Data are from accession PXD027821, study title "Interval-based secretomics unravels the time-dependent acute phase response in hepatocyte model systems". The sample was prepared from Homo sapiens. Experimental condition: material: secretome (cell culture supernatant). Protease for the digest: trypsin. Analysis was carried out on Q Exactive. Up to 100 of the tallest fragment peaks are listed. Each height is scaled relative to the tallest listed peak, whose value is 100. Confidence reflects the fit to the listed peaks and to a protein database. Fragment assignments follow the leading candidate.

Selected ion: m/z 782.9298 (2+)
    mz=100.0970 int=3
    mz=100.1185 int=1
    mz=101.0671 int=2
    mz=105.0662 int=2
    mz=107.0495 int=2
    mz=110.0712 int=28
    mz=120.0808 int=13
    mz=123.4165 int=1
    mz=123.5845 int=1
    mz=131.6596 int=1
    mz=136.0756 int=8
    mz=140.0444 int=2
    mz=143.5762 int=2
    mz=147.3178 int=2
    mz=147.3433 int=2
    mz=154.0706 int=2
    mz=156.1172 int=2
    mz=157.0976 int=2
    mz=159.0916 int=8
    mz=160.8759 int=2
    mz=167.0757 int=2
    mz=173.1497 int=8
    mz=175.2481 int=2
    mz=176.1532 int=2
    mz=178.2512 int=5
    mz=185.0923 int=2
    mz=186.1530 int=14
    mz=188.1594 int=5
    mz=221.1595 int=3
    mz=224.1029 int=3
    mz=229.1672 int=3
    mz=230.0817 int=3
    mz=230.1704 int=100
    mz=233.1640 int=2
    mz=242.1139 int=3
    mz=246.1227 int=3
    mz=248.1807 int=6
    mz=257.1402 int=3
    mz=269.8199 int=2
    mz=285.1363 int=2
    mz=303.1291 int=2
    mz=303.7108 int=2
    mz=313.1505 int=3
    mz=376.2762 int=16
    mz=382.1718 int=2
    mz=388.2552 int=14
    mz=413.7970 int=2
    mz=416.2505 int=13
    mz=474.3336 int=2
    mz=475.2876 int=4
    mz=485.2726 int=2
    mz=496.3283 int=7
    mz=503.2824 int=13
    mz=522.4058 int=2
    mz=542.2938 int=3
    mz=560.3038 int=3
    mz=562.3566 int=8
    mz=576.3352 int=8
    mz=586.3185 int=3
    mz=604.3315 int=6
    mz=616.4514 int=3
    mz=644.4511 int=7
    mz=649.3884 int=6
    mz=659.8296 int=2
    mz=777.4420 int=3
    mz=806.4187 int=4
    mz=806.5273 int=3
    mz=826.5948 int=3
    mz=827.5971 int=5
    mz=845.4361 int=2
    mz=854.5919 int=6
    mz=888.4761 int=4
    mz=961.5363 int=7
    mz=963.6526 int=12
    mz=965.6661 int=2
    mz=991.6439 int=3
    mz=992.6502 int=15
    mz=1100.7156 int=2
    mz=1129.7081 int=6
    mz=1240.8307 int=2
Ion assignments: 376.28 -> y1 +K[TMT6plex], 562.36 -> y2 +W, 649.39 -> y3 +S, 777.44 -> y5 +GA, 961.54 -> y7 +PS, 416.25 -> b1 +[TMT6plex]-W, 503.28 -> b2 +S, 604.33 -> b3 +T, 845.44 -> b6 +PSG, 485.27 -> b2-H2O, 586.32 -> b3-H2O, 388.26 -> a1, 475.29 -> a2, 576.34 -> a3, 224.10 -> internal PSG-H2O, 242.11 -> internal PSG, 303.13 -> internal SGAS, 313.15 -> internal PSGA, 159.09 -> W immonium, 230.17 -> tag ion
Best match: [TMT6plex]-WSTPSGASWK[TMT6plex] [very high]
Mods: a TMT 6/10/11-plex tag on the N-terminus and a TMT 6/10/11-plex tag on K10; Calculated mass: 1563.8451 Da; Precursor mass error: -0.0 ppm; Bond coverage: 8 of 9; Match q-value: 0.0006; From protein: Peroxisomal bifunctional enzyme (EHHADH, Q08426); Neutral mass: 1563.845 Da